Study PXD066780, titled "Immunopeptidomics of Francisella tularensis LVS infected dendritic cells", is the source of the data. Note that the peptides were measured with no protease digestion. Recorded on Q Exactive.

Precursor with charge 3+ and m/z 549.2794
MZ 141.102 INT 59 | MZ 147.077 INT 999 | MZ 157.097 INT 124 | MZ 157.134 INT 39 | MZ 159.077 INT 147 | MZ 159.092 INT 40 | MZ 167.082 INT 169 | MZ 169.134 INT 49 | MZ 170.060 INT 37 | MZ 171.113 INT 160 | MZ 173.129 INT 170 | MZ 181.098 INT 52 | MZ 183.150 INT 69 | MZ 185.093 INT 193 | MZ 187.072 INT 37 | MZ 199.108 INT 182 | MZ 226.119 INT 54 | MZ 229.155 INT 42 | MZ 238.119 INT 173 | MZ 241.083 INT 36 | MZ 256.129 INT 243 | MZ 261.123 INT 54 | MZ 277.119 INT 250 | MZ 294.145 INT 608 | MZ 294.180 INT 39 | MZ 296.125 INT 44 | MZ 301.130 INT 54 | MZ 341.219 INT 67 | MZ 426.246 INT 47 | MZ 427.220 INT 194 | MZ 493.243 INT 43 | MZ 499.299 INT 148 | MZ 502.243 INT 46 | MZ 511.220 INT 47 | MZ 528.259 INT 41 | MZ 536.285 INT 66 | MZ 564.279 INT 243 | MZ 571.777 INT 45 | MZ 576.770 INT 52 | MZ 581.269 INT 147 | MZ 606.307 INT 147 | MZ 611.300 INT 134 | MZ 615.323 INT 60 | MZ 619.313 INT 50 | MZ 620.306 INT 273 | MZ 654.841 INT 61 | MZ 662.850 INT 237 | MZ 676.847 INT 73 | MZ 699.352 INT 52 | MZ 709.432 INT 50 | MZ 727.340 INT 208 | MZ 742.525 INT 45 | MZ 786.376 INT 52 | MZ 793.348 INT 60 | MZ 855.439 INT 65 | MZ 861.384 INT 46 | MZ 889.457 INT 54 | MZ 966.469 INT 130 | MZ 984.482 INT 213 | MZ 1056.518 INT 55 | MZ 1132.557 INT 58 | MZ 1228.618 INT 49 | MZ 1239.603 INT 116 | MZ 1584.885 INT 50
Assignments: 147.077 -> y1 +Q; 294.145 -> y2 +F; 199.108 -> b2 +PT; 427.220 -> b4 +LD; 564.279 -> b5 +H; 727.340 -> b6 +Y; 855.439 -> b7 +K; 984.482 -> b8 +E; 1239.603 -> b11 +PSA; 620.306 -> b11++; 676.847 -> b12++ +I; 277.119 -> y2-NH3; 181.098 -> b2-H2O; 294.180 -> b3-H2O; 966.469 -> b8-H2O; 611.300 -> b11-H2O++; 171.113 -> a2; 536.285 -> a5; 699.352 -> a6; 157.097 -> internal PS-CO; 159.077 -> internal SA; 167.082 -> internal PS-H2O; 185.093 -> internal PS; 238.119 -> internal PSA-H2O; 256.129 -> internal PSA; 301.130 -> internal HY
What it could be:
- PTLDHYKEPSAIFQ: 0.99
Modifications: none | Calculated monoisotopic mass: 1644.8148 Da | Explained intensity: 67% | Cleavages seen: 9 of 13 | From protein: Integrin alpha-E (Itgae, Q60677) | Taxon: Mus musculus | Order not shown by the fragments: P1-T2, L3-D4, P9-A11